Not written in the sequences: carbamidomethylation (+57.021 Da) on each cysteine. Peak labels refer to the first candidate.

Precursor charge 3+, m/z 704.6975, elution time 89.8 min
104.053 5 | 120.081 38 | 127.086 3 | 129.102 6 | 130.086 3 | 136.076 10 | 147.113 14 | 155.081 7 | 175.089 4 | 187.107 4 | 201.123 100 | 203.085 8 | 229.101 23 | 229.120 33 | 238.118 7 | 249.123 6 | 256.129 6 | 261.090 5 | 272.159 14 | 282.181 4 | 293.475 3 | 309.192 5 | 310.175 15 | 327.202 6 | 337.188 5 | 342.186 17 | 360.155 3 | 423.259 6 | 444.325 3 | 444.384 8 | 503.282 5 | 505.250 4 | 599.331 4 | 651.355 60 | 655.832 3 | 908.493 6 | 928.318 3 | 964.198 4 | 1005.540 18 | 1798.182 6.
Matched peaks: 104.05 (M immonium) | 120.08 (F immonium) | 127.09 (PG-CO internal) | 129.10 (y1-H2O) | 130.09 (y1-NH3) | 136.08 (Y immonium) | 147.11 (y1) | 155.08 (PG internal) | 175.09 (AM-CO internal) | 187.11 (VS internal) | 201.12 (a2) | 203.09 (AM internal) | 229.10 (PM internal) | 229.12 (b2) | 238.12 (TPG-H2O internal) | 249.12 (FT internal) | 256.13 (TPG internal) | 261.09 (ME internal) | 272.16 (SLA internal) | 310.18 (y2) | 342.19 (PMI internal) | 423.26 (y3) | 503.28 (y9++) | 505.25 (PMIY internal) | 599.33 (b6) | 651.36 (y5) | 908.49 (y8) | 1005.54 (y9)
Leading candidate: DLVSLAMEFTPGTVPMIYK (90%)
Calculated mass: 2111.0683 Da; Intensity explained: 89%; Cleavages seen: 8 of 18; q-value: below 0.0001; Protein match: PilZ domain-containing protein (FUT82_13145, A0A0B7GVR4); Residues: 236-254; Observed mass: 2111.071 Da; Order taken from the database: D1-L2, V3-A6, M7-T10, G12-V14, P15-M16

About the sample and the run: The sample: material: cell pellet. The enzyme used for digestion was trypsin. Instrument: Q Exactive.